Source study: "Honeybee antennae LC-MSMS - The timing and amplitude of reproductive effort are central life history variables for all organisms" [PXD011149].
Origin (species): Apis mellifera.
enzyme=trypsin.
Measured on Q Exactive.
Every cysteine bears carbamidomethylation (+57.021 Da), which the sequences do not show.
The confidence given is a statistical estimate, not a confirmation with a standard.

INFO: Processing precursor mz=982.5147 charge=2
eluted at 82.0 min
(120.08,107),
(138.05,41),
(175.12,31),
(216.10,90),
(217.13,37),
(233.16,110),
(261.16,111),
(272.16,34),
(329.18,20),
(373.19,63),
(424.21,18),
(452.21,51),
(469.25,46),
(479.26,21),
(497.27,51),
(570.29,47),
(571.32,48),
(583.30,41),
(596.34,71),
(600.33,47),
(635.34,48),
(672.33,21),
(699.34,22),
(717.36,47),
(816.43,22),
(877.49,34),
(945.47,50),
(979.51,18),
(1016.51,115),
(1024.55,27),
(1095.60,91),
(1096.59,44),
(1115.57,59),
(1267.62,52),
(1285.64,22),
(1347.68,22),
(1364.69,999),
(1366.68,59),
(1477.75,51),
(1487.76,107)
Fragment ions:
120.08,immonium F
175.12,y_1
216.10,int. TN
272.16,b_3
329.18,int. ITN
469.25,b_5-H2O
583.30,b_6-NH3
600.33,b_6
877.49,y_7
1024.55,y_8
1095.60,y_9
1267.62,y_11
1347.68,y_12-NH3
1364.69,y_12
Putative IDs:
  TGITNLPGDAFAQNLYLR (90%)
Formula: C88H138N24O27 | Calculated monoisotopic mass: 1963.0163 Da | Matched intensity: 55% | Backbone bonds with an ion: 7 of 17 | Protein: Protein artichoke (724779, A0A7M7IGY7) | Protein positions: 259-276 | Observed mass: 1963.015 Da | Order taken from the database: T1-I3, T4-L6, G8-D9, A12-L17